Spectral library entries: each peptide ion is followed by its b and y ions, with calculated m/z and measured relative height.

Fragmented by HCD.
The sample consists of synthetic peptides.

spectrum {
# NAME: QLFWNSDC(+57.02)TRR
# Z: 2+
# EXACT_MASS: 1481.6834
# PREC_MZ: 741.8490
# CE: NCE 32
       M/Z  intensity      label
  175.1190        100         y1
  242.1499         65         b2
  389.2183         43         b3
  547.7435         17       y8^2
  592.2984         65         y4
  621.2776         57       y9^2
  677.8197         26      y10^2
  689.3406          4         b5
  794.3574          4         y6
  908.4003         13         y7
 1094.4796         13         y8
 1241.5480          9         y9
 1308.5790         17        b10
}

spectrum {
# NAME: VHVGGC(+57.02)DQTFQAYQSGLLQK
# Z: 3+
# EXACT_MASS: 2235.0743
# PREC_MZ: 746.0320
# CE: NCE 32
       M/Z  intensity      label
  147.1128         26         y1
  237.1346         56         b2
  275.1714         33         y2
  336.2030         37         b3
  363.1554         21       b7^2
  388.2554         45         y3
  393.2245          5         b4
  427.1847          9       b8^2
  450.2459          5         b5
  477.7085         26       b9^2
  501.3395          8         y4
  551.2427          7      b10^2
  558.3610         38         y5
  610.2766         17         b6
  615.2720         17      b11^2
  645.3930         94         y6
  650.7906         19      b12^2
  725.3035         32         b7
  773.4516         49         y7
  853.3621         50         b8
  936.5149         65         y8
  954.4098         56         b9
 1007.5520        100         y9
 1101.4781         30        b10
 1135.6106         46        y10
 1229.5367         15        b11
 1282.6790         15        y11
 1300.5739         19        b12
 1383.7267          4        y12
 1463.6372          4        b13
}

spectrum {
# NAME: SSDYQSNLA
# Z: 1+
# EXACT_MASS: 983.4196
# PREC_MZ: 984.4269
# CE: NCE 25
       M/Z  intensity      label
  175.0713          1         b2
  203.1390          2         y2
  290.0983         18         b3
  317.1819          2         y3
  404.2140          4         y4
  453.1616         19         b4
  532.2725         11         y5
  581.2202         37         b5
  668.2522         20         b6
  695.3359          5         y6
  782.2952         23         b7
  895.3792        100         b8
}

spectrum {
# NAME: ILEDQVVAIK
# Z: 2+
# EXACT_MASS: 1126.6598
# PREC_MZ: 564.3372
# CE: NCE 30
       M/Z  intensity      label
  147.1128          9         y1
  227.1754         34         b2
  260.1969          4         y2
  331.2340         15         y3
  356.2180          2         b3
  430.3024         11         y4
  471.2449          1         b4
  507.7951          5       y9^2
  529.3708          6         y5
  657.4294          8         y6
  698.3719          2         b6
  772.4564         27         y7
  868.4775          3         b8
  901.4989        100         y8
 1014.5830         31         y9
}

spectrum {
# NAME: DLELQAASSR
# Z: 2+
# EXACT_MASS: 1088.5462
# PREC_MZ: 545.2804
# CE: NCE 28
       M/Z  intensity      label
  175.1190          4         y1
  229.1183         76         b2
  262.1510          7         y2
  310.1616          4       y6^2
  349.1830         27         y3
  358.1609         80         b3
  366.7036          5       y7^2
  420.2201         41         y4
  431.2249          3       y8^2
  471.2449         14         b4
  491.2572         84         y5
  599.3035          3         b5
  619.3158        100         y6
  670.3406          5         b6
  732.3999         73         y7
  741.3777          2         b7
  861.4424         49         y8
}

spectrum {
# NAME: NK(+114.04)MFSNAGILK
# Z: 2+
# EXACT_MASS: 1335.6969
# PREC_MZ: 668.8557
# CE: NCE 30
       M/Z  intensity      label
  147.1128         12         y1
  260.1969         16         y2
  357.1881         46         b2
  373.2809          2         y3
  430.3024          9         y4
  488.2286         23         b3
  501.3395          6         y5
  539.2609          1       b9^2
  611.8343         31      y10^2
  615.3824          8         y6
  635.2970          5         b4
  702.4145         36         y7
  722.3290          2         b5
  836.3719          1         b6
  849.4828         66         y8
  907.4091          1         b7
  964.4305          7         b8
  980.5234        100         y9
 1077.5146          9         b9
}

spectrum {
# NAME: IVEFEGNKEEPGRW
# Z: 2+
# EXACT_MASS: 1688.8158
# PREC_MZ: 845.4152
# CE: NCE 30
       M/Z  intensity      label
  213.1598         64         b2
  342.2024         40         b3
  418.2197          5         y3
  489.2708          8         b4
  515.2725        100         y4
  536.7621          9       y9^2
  601.2834         12      y10^2
  618.3134          7         b5
  644.3151         37         y5
  674.8177         52      y11^2
  675.3348         36         b6
  739.3389         80      y12^2
  743.3702         12      b13^2
  773.3577         42         y6
  788.8732         39      y13^2
  789.3777         33         b7
  901.4526         21         y7
 1015.4955         16         y8
 1046.5153         11         b9
 1072.5171         62         y9
 1175.5579         22        b10
 1201.5596         35        y10
 1348.6281         19        y11
 1477.6707         24        y12
}